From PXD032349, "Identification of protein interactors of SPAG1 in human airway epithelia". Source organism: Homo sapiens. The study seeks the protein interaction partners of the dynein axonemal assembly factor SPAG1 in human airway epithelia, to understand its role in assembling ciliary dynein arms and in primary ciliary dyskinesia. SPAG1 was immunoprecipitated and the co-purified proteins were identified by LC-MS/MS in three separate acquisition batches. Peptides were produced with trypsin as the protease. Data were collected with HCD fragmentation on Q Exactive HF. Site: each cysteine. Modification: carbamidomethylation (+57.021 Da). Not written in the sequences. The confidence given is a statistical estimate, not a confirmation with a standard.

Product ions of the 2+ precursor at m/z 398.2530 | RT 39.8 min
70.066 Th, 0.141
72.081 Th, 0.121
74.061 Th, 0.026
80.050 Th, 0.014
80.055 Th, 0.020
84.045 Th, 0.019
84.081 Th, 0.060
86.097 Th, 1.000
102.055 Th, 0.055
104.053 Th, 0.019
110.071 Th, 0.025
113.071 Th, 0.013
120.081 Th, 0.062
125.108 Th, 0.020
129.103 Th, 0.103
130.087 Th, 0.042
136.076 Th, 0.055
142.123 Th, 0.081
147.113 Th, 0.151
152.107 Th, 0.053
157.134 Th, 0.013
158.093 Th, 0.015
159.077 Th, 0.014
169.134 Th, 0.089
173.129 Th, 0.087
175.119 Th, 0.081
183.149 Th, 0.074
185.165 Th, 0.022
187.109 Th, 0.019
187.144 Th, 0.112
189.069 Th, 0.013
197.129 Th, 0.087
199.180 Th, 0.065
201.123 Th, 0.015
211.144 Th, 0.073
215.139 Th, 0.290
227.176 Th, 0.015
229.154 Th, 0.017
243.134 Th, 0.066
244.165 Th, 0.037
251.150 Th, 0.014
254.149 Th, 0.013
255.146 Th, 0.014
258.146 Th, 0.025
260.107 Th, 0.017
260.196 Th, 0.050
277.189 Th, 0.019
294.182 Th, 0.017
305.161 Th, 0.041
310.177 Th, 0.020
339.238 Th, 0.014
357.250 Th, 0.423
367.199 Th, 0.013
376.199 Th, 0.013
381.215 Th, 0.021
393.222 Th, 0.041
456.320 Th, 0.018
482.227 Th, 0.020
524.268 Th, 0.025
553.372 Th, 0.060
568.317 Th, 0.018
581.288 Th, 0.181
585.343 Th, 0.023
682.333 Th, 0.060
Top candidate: LEPVPLK [very strong]
Elemental formula: C38H66N8O10 | Calculated mass: 794.4902 Da | Precursor error: +1.6 ppm | Bonds covered: 5 of 6 | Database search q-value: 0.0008 | Protein match: Protein flightless-1 homolog (FLII, Q13045)
Fragment annotation:
  70.07 immonium P
  72.08 immonium V
  84.05 immonium E-H2O
  84.08 immonium K-NH3
  86.10 immonium L/I
  102.06 immonium E
  129.10 y1-H2O
  130.09 y1-NH3
  147.11 y1
  169.13 internal-PV-CO
  183.15 internal-PL-CO
  197.13 internal-PV
  211.14 internal-PL
  215.14 a2
  243.13 b2
  260.20 y2
  277.19 y5 2+
  294.18 internal-PVP
  339.24 y3-H2O
  357.25 y3
  456.32 y4
  553.37 y5